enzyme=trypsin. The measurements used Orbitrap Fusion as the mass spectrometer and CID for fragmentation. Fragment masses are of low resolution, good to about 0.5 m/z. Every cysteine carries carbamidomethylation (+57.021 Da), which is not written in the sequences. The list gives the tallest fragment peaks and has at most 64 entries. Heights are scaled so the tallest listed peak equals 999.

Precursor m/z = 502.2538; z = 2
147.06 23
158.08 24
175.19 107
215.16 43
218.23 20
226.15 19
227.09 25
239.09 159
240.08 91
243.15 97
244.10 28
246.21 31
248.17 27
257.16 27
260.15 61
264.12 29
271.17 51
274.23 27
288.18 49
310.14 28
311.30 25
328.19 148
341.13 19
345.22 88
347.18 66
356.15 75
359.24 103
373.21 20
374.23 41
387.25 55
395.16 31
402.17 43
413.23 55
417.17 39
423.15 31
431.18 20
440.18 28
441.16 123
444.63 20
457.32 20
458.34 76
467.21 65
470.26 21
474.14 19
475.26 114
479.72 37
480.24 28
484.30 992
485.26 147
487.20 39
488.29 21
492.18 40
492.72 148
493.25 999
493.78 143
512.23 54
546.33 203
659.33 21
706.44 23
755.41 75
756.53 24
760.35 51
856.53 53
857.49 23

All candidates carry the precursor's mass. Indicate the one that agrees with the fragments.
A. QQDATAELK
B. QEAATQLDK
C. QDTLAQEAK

Selected: C, QDTLAQEAK. Per candidate, the matched b and y ions number 5 for A, 3 for B and 11 for C.

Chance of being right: 0.99
What each peak is: 147.06: y1 | 218.23: y2 | 226.15: b2-18 | 227.09: b2-17 | 328.19: b3-17 | 345.22: b3 | 347.18: y3 | 440.18: b4-18 | 441.16: b4-17 | 457.32: y4-18 | 475.26: y4 | 493.25: precursor-18(2+) | 512.23: b5-17 | 546.33: y5 | 659.33: y6